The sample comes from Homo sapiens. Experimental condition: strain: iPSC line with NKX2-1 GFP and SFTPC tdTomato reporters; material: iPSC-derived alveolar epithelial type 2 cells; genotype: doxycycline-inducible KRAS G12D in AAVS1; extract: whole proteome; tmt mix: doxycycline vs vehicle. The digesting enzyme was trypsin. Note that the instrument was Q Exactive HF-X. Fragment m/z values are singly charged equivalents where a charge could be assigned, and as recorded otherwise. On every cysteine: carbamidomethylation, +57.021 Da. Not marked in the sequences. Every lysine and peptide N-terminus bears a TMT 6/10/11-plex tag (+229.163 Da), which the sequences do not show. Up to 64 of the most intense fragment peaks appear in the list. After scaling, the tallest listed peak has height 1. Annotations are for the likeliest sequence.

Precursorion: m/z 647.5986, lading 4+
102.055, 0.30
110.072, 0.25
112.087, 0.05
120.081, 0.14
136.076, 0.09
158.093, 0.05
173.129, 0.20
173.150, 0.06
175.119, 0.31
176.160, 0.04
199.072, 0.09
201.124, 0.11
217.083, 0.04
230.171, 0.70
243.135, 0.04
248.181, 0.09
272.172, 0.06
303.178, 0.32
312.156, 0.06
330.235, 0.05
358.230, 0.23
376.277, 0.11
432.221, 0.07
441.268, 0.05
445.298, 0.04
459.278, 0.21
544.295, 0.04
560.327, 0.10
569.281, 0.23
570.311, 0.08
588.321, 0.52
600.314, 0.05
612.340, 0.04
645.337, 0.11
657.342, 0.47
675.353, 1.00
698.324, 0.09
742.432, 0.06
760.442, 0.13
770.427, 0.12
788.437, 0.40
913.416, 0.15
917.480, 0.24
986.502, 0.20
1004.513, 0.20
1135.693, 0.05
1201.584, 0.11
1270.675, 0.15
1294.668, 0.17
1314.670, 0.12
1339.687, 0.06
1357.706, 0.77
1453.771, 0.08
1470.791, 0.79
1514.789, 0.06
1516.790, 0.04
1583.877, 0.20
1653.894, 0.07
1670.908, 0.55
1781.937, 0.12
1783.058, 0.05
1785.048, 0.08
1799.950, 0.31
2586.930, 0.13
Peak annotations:
b4	675.353
y10	1470.791
y9	1357.706
cleaved tag	230.171
y12	1670.908
b3	588.321
b4-H2O	657.342
b5	788.437
y2	303.178
y13	1799.950
y1	175.119
immonium E	102.055
immonium H	110.072
b6	917.480
b1	358.230
y4	569.281
b2	459.278
b7-H2O	986.502
b7	1004.513
int(SL-CO)	173.129
y11	1583.877
y7	913.416
y8	1270.675
a5	760.442
b5-H2O	770.427
y13-H2O	1781.937
int(SL)	201.124
a3	560.327
int(ES-H2O)	199.072
y5	698.324
b3-H2O	570.311
y10-NH3	1453.771
y12-NH3	1653.894
y3	432.221
y9-H2O	1339.687
b2-H2O	441.268
a1	330.235
y1-NH3	158.093
immonium R-NH3	112.087
int(LE)	243.135
int(ES)	217.083
int(SK)	445.298
Interpretation: QTESLESLLSKSQEHEQR [0.99]
PTMs: only the fixed ones
Intensity explained: 85%
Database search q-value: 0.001
Protein match: Cytoskeleton-associated protein 4 (CKAP4, Q07065)
Residues: 430-447
Taxon: Homo sapiens
Order taken from the database: S12-Q13